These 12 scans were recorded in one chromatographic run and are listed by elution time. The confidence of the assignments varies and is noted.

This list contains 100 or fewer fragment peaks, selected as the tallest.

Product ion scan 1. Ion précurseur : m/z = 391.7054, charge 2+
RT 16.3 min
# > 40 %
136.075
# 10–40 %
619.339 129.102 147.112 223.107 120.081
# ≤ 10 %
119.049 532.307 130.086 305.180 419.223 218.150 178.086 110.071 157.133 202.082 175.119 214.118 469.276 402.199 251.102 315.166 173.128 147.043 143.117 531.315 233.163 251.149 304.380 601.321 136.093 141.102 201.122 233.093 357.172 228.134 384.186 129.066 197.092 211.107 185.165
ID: YSLNSAK
Reliability: probable, 95%
Peak assignments:
y1 147.112
y2 218.150
y3 305.180
y4 419.223
y5 532.307
y6 619.339
b2 251.102
y1-H2O 129.102
y1-NH3 130.086
y2-NH3 201.122
y4-NH3 402.199
b2-H2O 233.093
a2 223.107
int. NS 202.082
int. LN 228.134
int. SLN 315.166
imm. Y 136.075

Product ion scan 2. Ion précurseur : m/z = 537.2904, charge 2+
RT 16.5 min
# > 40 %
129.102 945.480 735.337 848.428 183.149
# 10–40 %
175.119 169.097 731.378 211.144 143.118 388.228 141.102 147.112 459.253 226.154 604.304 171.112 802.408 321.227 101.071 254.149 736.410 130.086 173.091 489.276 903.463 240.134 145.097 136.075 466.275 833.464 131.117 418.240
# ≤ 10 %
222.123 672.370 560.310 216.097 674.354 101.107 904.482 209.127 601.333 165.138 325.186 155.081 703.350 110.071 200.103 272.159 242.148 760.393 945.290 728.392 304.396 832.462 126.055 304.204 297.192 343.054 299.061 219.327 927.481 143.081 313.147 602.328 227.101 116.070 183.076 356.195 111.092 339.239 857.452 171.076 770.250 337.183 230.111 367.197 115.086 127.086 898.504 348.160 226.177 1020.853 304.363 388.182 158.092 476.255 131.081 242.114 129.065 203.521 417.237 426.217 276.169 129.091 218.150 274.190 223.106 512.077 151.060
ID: GLTAGNAAAATR
Reliability: secure, 98%
Peak assignments:
y1 175.119
y2 276.169
y4 418.240
y5 489.276
y6 560.310
y7 674.354
y8 731.378
y9 802.408
y10 903.463
b2 171.112
b3 272.159
y1-NH3 158.092
b3-H2O 254.149
b4-H2O 325.186
a2 143.118

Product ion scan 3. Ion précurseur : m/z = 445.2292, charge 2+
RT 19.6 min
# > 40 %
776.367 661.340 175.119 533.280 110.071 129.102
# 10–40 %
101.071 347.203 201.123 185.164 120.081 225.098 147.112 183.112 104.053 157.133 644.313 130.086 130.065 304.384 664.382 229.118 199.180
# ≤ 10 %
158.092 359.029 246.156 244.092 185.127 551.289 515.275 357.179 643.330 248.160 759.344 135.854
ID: IDQWTAR
Reliability: secure, 98%
Peak assignments:
y1 175.119
y2 246.156
y3 347.203
y4 533.280
y5 661.340
y6 776.367
b2 229.118
b3 357.179
y1-NH3 158.092
y4-H2O 515.275
y5-H2O 643.330
y6-NH3 759.344
a2 201.123
int. DQ 244.092
imm. Q 101.071

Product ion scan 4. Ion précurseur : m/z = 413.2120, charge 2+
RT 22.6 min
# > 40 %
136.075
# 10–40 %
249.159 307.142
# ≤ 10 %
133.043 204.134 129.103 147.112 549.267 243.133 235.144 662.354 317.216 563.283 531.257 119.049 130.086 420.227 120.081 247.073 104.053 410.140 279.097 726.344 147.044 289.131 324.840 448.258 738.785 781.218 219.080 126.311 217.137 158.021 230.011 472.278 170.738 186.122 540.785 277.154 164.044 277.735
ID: VYDMIGK
Reliability: probable, 95%
Peak assignments:
y1 147.112
y2 204.134
y3 317.216
y4 448.258
y5 563.283
y6 726.344
y1-H2O 129.103
y1-NH3 130.086
y2-H2O 186.122
a2 235.144
int. DM-CO 219.080
int. DM 247.073
int. YD 279.097
imm. M 104.053
imm. Y 136.075

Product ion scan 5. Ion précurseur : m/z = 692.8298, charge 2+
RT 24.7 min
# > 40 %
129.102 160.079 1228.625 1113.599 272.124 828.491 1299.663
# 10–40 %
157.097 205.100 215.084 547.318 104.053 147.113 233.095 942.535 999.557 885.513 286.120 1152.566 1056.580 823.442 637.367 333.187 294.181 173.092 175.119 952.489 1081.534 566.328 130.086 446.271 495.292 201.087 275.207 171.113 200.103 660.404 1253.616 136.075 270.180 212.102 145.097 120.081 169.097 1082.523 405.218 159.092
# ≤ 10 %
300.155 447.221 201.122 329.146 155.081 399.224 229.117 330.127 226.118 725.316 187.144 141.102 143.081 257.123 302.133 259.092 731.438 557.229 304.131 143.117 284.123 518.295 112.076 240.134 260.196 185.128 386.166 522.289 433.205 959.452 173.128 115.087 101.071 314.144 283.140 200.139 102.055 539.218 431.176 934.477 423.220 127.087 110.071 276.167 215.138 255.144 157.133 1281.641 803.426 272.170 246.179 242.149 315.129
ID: MTAEEWAAGYKK
Reliability: secure, 99%
Peak assignments:
y1 147.113
y2 275.207
y4 495.292
y5 566.328
y6 637.367
y7 823.442
y8 952.489
y9 1081.534
y10 1152.566
y11 1253.616
b2 233.095
b3 304.131
y1-H2O 129.102
y1-NH3 130.086
y8-H2O 934.477
b2-H2O 215.084
b3-H2O 286.120
a2 205.100
int. AAG 200.103
int. TAE-H2O 284.123
int. TAE 302.133
int. AEE 330.127
int. TAEE 431.176
imm. E 102.055
imm. M 104.053
imm. Y 136.075
imm. W 159.092

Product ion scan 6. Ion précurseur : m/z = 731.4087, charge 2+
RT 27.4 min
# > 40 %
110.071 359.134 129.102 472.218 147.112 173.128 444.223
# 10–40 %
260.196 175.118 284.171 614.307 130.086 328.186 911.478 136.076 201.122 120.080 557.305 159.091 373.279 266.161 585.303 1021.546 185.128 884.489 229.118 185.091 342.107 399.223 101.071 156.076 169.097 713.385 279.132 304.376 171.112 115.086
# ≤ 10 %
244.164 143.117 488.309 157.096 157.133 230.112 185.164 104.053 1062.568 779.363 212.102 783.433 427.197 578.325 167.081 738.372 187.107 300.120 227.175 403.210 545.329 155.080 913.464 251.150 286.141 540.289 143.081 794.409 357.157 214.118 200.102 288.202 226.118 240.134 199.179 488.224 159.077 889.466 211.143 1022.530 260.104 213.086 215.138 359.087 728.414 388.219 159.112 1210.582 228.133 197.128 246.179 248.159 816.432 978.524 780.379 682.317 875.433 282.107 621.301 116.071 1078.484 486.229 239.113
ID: LDVLHTDIATVHK
Reliability: secure, 98%
Peak assignments:
y1 147.112
y2 284.171
y7 783.433
y8 884.489
y9 1021.546
b2 229.118
b3 328.186
b5 578.325
b7 794.409
b9 978.524
b10²⁺ 540.289
y1-H2O 129.102
y1-NH3 130.086
y2-H2O 266.161
b8-H2O 889.466
a2 201.122
imm. H 110.071

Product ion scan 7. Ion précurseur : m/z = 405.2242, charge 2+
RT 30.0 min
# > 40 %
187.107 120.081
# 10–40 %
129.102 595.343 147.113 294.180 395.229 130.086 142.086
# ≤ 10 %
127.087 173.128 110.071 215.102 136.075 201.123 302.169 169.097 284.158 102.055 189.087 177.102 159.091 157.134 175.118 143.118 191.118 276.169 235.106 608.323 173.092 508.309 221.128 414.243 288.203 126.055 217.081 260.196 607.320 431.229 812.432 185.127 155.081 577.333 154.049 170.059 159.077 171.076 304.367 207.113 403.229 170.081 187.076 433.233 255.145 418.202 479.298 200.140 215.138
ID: DVSLTFK
Reliability: probable, 90%
Peak assignments:
y1 147.113
y2 294.180
y3 395.229
y4 508.309
y5 595.343
b2 215.102
y1-H2O 129.102
y1-NH3 130.086
y2-H2O 276.169
y5-H2O 577.333
a2 187.107
int. SL-CO 173.128
int. SL 201.123
int. LT 215.138
int. SLT-H2O 284.158
int. SLT 302.169
imm. F 120.081

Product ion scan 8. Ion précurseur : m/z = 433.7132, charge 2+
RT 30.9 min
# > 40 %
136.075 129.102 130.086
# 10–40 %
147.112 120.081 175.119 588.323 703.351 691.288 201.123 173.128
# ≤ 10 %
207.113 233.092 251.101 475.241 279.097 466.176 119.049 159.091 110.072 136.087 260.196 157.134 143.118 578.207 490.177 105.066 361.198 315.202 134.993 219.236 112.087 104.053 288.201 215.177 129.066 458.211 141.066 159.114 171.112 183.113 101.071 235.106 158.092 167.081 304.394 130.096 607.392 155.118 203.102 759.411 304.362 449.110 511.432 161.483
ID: unknown

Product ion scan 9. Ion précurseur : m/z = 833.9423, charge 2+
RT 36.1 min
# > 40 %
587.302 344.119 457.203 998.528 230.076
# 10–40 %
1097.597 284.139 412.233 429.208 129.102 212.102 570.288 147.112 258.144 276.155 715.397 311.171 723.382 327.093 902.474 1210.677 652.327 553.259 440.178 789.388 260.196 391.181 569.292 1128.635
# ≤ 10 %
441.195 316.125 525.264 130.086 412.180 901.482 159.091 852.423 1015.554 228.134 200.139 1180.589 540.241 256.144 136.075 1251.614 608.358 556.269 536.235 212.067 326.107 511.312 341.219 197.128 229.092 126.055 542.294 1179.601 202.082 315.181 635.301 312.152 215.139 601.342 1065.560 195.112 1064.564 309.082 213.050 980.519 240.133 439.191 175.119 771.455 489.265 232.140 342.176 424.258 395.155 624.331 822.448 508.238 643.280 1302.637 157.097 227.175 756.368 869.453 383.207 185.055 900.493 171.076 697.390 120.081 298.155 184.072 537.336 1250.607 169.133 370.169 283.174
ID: DNNLIVPWKPVDEK
Reliability: secure, 99%
Peak assignments:
y1 147.112
y2 276.155
y3 391.181
y5 587.302
y6 715.397
y7 901.482
y8 998.528
y9 1097.597
y10 1210.677
b2 230.076
b3 344.119
b4 457.203
b5 570.288
y1-H2O 129.102
y1-NH3 130.086
y2-H2O 258.144
y5-H2O 569.292
y6-H2O 697.390
y8-H2O 980.519
b2-H2O 212.067
b2-NH3 213.050
b3-H2O 326.107
b3-NH3 327.093
b4-H2O 439.191
b4-NH3 440.178
b5-NH3 553.259
b6-NH3 652.327
a2 202.082
a3 316.125
a4 429.208
a5 542.294
int. VP-CO 169.133
int. VP 197.128
int. NL-CO 200.139
int. LI 227.175
int. NL 228.134
int. NN 229.092
int. PW-CO 256.144
int. PW 284.139
int. PVD 312.152
int. WK 315.181
int. NLI 341.219
int. NNL 342.176
int. VPW 383.207
int. PWK 412.233
int. PVDE 441.195
int. PWKPV 608.358
int. PWKPVD 723.382
imm. W 159.091

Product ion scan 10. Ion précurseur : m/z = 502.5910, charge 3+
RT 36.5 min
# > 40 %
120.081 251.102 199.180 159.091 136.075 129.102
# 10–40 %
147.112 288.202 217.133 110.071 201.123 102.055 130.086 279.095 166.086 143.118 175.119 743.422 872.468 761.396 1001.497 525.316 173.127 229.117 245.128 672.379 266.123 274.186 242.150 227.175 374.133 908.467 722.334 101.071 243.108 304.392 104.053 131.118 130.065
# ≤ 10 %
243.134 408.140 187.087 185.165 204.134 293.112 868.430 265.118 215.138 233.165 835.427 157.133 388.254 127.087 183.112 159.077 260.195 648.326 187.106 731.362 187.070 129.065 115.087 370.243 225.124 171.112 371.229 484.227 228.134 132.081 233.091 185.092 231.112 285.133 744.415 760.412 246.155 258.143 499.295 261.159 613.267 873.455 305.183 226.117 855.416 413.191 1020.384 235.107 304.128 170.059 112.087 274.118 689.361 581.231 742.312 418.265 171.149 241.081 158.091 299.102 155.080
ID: LLDYEEAFHQIK
Reliability: secure, 99%
Peak assignments:
y1 147.112
y2 260.195
y3 388.254
y4 525.316
y5 672.379
y6 743.422
y7 872.468
y8 1001.497
b2 227.175
y1-H2O 129.102
y1-NH3 130.086
y3-H2O 370.243
y3-NH3 371.229
a2 199.180
int. DYE 408.140
int. FHQ 413.191
int. AFHQ 484.227
imm. Q 101.071
imm. E 102.055
imm. H 110.071
imm. F 120.081
imm. Y 136.075

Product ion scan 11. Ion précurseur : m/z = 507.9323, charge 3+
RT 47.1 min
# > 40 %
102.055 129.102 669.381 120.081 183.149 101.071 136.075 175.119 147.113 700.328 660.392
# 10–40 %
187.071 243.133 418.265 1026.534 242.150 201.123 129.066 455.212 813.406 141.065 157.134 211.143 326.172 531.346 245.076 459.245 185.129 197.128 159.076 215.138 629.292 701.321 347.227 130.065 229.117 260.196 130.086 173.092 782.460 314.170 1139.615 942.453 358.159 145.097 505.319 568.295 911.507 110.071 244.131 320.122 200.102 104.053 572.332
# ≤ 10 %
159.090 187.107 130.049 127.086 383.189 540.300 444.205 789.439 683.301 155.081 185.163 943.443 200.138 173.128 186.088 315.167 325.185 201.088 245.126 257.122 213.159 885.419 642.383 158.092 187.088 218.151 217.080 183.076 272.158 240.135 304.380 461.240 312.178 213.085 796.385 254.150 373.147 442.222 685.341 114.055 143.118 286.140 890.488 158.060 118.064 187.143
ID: not identified

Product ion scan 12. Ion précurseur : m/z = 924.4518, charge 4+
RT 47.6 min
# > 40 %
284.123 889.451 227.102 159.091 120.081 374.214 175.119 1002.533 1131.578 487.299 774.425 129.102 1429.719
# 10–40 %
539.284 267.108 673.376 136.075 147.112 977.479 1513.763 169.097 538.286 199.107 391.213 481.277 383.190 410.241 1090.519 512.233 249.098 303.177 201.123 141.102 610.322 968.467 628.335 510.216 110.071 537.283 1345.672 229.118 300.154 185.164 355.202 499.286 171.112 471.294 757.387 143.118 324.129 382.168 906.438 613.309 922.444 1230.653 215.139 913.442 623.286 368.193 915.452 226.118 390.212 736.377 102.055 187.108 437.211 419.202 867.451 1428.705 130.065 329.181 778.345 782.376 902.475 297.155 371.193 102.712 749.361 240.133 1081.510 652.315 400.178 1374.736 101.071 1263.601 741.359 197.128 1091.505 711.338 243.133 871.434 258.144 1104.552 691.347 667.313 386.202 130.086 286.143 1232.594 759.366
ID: none found

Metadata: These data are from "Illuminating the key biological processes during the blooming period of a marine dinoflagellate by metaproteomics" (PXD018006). Species sampled: Prorocentrum donghaiense. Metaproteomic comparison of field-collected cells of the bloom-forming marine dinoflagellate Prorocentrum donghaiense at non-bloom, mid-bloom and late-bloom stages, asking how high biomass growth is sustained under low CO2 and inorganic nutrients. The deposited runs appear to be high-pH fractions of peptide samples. The sample: material: cells (field phytoplankton); setting: coastal sea, dinoflagellate bloom area; extract: tryptic peptides, high-pH reversed-phase fraction. The enzyme used for digestion was trypsin. The peptide ions were fragmented by HCD; the mass spectrometer was Q Exactive HF.